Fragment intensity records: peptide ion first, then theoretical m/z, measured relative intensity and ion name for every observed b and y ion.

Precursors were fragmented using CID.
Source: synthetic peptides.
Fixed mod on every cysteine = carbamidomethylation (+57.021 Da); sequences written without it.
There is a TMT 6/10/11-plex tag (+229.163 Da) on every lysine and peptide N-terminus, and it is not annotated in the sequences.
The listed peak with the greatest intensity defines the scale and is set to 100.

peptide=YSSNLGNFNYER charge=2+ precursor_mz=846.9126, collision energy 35
393.234	38	b1
450.204	15	y7²⁺
467.225	8	y3
480.266	23	b2
567.298	23	b3
581.268	15	y4
681.341	69	b4
728.336	31	y5
794.425	100	b5
851.446	15	b6
899.401	62	y7
965.489	46	b7
1012.485	31	y8
1112.557	38	b8
1126.528	15	y9
1213.560	31	y10
1226.600	31	b9
1300.592	100	y11
1389.664	15	b10
1518.706	69	b11

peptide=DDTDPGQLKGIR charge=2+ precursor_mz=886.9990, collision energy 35
345.224	3	y3
460.224	9	b2
549.353	51	y8²⁺
561.272	2	b3
657.391	5	y10²⁺
676.299	100	b4
702.482	1	y4
714.904	12	y11²⁺
799.943	2	b11²⁺
815.566	1	y5
943.625	1	y6
1097.699	99	y8
1212.726	1	y9
1313.774	5	y10
1428.801	3	y11
1598.879	2	b11

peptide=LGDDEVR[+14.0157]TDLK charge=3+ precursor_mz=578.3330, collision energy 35
343.254	2	b1
376.276	4	y1
487.813	100	y6²⁺
489.360	26	y2
514.782	2	b7²⁺
515.303	17	b3
552.335	30	y7²⁺
604.387	3	y3
609.848	25	y8²⁺
622.820	18	b9²⁺
630.330	22	b4
679.362	1	b10²⁺
695.872	6	y10²⁺
705.434	7	y4
759.372	36	b5
858.441	4	b6

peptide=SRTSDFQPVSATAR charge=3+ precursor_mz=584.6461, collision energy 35
175.119	2	y1
237.155	2	b2²⁺
246.156	3	y2
287.679	2	b3²⁺
317.202	4	b1
331.195	4	b4²⁺
347.204	2	y3
351.201	4	y7²⁺
388.709	100	b5²⁺
418.241	4	y4
462.243	10	b6²⁺
505.273	22	y5
526.272	70	b7²⁺
574.351	10	b3
604.341	7	y6
624.333	19	b9²⁺
661.383	1	b4
667.849	8	b10²⁺
701.394	60	y7
703.367	12	b11²⁺
753.891	8	b12²⁺
776.410	5	b5
789.410	10	b13²⁺
829.453	4	y8
923.478	5	b6
976.521	42	y9
1051.537	8	b7

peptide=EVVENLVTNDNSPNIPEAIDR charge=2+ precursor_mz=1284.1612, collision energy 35
359.213	2	b1
458.281	15	b2
474.267	12	y4
557.350	16	b3
603.310	1	y5
686.392	25	b4
700.362	100	y6
800.435	37	b5
813.446	8	y7
913.519	51	b6
927.489	4	y8
1005.990	2	y18²⁺
1012.588	58	b7
1024.542	60	y9
1111.574	19	y10
1113.635	21	b8
1225.617	77	y11
1227.678	13	b9
1340.644	15	y12
1342.705	53	b10
1454.687	23	y13
1456.748	15	b11
1543.780	37	b12
1555.735	65	y14
1654.803	32	y15
1754.876	11	b14
1767.887	11	y16
1867.960	76	b15
1881.930	20	y17